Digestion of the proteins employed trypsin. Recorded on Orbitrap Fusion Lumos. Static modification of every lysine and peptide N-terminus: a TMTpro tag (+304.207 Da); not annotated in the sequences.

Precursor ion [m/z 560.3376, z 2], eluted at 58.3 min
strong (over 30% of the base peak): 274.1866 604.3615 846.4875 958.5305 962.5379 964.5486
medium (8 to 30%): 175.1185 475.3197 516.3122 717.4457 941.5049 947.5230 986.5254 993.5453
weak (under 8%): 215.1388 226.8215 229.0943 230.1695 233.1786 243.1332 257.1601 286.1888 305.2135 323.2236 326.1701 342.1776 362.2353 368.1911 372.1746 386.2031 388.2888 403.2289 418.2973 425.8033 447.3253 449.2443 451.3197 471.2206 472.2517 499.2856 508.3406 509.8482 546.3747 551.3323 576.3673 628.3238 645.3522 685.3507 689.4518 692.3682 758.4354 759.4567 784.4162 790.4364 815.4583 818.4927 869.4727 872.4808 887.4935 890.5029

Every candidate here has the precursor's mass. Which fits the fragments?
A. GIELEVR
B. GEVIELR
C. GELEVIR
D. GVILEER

A, peptide GIELEVR. Matches among the b and y ions: 11 for A, 3 for B, 5 for C and 3 for D.

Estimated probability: 99%
What each peak is:
| m/z | ion |
|---|---|
| 175.1185 | y1 |
| 215.1388 | int. IE-CO |
| 243.1332 | int. IE |
| 257.1601 | y2-NH3 |
| 274.1866 | y2 |
| 305.2135 | intact tag |
| 362.2353 | b1 |
| 372.1746 | int. ELE |
| 386.2031 | y3-NH3 |
| 403.2289 | y3 |
| 447.3253 | a2 |
| 475.3197 | b2 |
| 499.2856 | y4-NH3 |
| 516.3122 | y4 |
| 551.3323 | p-H2O++ |
| 576.3673 | a3 |
| 604.3615 | b3 |
| 628.3238 | y5-NH3 |
| 645.3522 | y5 |
| 689.4518 | a4 |
| 717.4457 | b4 |
| 758.4354 | y6 |
| 818.4927 | a5 |
| 846.4875 | b5 |